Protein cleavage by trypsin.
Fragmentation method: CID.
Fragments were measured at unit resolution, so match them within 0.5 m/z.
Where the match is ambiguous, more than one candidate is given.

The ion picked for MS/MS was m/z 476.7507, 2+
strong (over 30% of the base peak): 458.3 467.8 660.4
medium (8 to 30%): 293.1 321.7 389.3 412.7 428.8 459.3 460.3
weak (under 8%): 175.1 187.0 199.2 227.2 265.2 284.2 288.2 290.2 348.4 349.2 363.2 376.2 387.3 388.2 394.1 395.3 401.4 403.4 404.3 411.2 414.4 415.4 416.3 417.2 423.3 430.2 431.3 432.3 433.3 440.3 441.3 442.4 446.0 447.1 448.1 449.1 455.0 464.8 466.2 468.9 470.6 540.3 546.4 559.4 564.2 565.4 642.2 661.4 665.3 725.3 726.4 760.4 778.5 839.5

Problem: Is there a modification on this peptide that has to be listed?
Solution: Yes, propionamide on C1 and oxidation on M5.

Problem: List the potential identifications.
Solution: C(+71.04)ITAM(+15.99)AKK
Conf.: 90%

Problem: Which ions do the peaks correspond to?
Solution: b2 at 288.2 | b3 at 389.3 | a4 at 432.3 | b4 at 460.3 | prec-H2O^2 at 467.8 | b6-H2O at 660.4 | b6-H2O+i at 661.4 | y6 at 665.3 | y7 at 778.5

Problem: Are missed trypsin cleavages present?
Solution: No cut occurred after K7, so the count is 1.

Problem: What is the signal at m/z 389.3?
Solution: Peak at m/z 389.3, assigned b3: the first 3 residues (CIT), charge 1+.

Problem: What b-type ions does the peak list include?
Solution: b2, b3 and b4.

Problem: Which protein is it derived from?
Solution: Paxillin (PXN, P49023), residues 546 to 553.